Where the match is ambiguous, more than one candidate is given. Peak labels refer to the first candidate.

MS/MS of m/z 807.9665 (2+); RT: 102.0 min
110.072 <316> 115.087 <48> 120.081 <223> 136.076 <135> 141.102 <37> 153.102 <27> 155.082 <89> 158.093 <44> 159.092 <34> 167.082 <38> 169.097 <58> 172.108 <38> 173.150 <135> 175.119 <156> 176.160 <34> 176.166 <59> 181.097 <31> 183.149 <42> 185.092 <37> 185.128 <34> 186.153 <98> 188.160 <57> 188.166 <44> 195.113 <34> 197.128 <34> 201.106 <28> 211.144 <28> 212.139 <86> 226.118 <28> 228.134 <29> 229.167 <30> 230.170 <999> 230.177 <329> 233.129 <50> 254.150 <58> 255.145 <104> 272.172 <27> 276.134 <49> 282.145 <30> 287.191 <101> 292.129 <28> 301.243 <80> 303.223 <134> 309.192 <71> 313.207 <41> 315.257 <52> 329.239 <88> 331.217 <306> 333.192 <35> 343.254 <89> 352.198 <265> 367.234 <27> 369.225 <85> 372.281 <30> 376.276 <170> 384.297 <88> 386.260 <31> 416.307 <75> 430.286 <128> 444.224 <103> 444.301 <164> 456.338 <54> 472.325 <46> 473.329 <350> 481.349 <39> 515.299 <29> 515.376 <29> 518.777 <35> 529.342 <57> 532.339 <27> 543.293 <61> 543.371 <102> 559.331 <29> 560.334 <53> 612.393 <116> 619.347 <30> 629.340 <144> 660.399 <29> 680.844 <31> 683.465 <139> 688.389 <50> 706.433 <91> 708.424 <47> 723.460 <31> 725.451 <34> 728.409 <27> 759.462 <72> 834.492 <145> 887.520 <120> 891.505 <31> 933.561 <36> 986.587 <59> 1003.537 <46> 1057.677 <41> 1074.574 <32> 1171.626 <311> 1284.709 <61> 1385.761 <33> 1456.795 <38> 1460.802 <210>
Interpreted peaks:
175.119 y_1
272.172 y_2
369.225 y_3
629.340 y_5
728.409 y_6
1003.537 y_8
1074.574 y_9
1171.626 y_10
1284.709 y_11
331.217 b_1
444.301 b_2
612.393 b_4
759.462 b_5
887.520 b_6
986.587 b_7
158.093 y_1-NH3
255.145 y_2-NH3
352.198 y_3-NH3
303.223 a_1
416.307 a_2
444.224 int PAFQ
543.293 int PAFQV
120.081 imm(F)
136.076 imm(Y)
230.170 intact tag
First choice: (+229.16)-TLPAFQVPYPPR
ID confidence: high
Elemental formula: C75[13C]4H120N17[15N]O18
Matched intensity: 44%
Backbone bonds with an ion: 10 of 11
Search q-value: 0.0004
Order not fixed by the main ion series: P8-Y9
Likely co-fragmented peptide: (+229.16)-VTIYQVPLPK(+229.16), charge 2, m/z 808.51; its peaks: y_1 376.276, b_2 430.286, y_2 473.329, b_3 543.371, y_4 683.465, b_4 706.433, b_5 834.492, b_6 933.561

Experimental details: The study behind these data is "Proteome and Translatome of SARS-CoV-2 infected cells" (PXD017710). The sample material stems from Homo sapiens. Recorded for this sample: run type: fraction series; material: cells; fraction: 7. Digest: trypsin. Fragment spectra were generated by HCD and measured on Q Exactive HF.